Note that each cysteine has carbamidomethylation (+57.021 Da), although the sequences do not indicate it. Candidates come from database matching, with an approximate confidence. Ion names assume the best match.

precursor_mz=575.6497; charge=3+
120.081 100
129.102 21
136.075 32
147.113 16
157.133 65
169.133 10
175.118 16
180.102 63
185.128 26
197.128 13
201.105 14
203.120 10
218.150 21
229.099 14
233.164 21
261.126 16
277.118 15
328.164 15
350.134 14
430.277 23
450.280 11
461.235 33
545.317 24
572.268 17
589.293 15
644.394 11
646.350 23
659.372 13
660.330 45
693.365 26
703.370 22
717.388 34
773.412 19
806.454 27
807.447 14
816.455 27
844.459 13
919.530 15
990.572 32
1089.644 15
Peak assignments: 147.113 (y1 +K) | 450.280 (y3 +FR) | 693.365 (y5 +NE) | 806.454 (y6 +L) | 919.530 (y7 +L) | 990.572 (y8 +A) | 1089.644 (y9 +V) | 545.317 (y9(2+)) | 659.372 (y11(2+) +PM) | 261.126 (b2 +IM(ox)) | 129.102 (y1-H2O) | 197.128 (b2-CH4SO) | 120.081 (imm. F)
Candidate: IM(ox)FPMVALLNEFRK
Confidence: 90%
Also possible: n/a
Chemical formula: C80H129N19O19S2; Calculated monoisotopic mass: 1723.9154 Da; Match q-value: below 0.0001; Taxon: Streptococcus mutans; Neutral mass: 1723.927 Da; Order taken from the database: I1-M2, P4-M5, N10-E11, F12-R13

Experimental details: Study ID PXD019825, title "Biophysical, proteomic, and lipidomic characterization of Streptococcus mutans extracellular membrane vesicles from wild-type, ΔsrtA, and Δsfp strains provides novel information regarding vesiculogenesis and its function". Taxon: Streptococcus mutans serotype C. The sample: material: cytoplasmic membrane; medium: Terleckyj defined medium; genotype: srtA deletion. The protein sample was treated with trypsin for digestion. The measurements were made on Q Exactive HF.